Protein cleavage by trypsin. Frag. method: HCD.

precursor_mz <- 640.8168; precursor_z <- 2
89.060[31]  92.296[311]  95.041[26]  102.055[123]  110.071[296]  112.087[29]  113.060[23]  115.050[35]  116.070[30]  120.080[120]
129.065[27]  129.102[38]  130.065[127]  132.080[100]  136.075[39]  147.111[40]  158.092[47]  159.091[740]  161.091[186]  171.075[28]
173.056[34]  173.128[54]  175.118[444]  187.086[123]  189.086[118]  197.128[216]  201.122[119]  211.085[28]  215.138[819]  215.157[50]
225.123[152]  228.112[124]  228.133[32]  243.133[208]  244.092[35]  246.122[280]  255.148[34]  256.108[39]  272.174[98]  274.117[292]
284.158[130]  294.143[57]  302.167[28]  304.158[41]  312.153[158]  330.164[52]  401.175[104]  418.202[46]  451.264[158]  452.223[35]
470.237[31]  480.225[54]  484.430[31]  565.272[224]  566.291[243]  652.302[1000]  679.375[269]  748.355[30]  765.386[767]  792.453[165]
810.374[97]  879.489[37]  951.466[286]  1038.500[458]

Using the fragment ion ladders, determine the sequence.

The precursor ion (m/z 640.8168, charge 2+) has a neutral mass of 1279.619 Da.

y series | from C-terminus | start H2O + H+ (19.018):
y1 175.118: +156.100 = R
y2 304.158: +129.040 = E
y3 418.202: +114.044 = N
y4 565.272: +147.070 = F
y5 652.302: +87.030 = S
y6 765.386: +113.084 = L/I
y7 951.466: +186.080 = W
y8 1038.500: +87.034 = S
Mass difference, last y ion to MH+: 242.13 = a gap that may be E + L/I, or K + N (this step gives no order)

b series, reading in from the N-terminus, initial value a proton (1.007):
b2 243.133: +242.126 = a gap that may be E + L/I, or K + N (this step gives no order)
b3 330.164: +87.031 = S

That gives {242.126}SWLSFNER; these steps do not settle the rest. L = Leu or Ile.

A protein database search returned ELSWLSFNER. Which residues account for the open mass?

Gap 242.126 -> EL (242.127)
Whole peptide: calculated 1279.620 Da, measured 1279.619.

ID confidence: high, 99%
Assigned peaks: 652.302 y5; 215.138 a2; 765.386 y6; 159.091 Imm-W; 1038.500 y8; 175.118 y1; 274.117 internal SW; 951.466 y7; 246.122 internal SW-CO; 565.272 y4; 243.133 b2; 312.153 b3-H2O; 225.123 b2-H2O; 102.055 a1; 120.080 Imm-F; 201.122 internal LS; 401.175 y3-NH3; 173.128 internal LS-CO; 330.164 b3; 158.092 y1-NH3; 418.202 y3; 304.158 y2; 256.108 internal SW-H2O; 244.092 internal NE; 748.355 y6-NH3; 112.087 Imm-R-NH3; 302.167 a3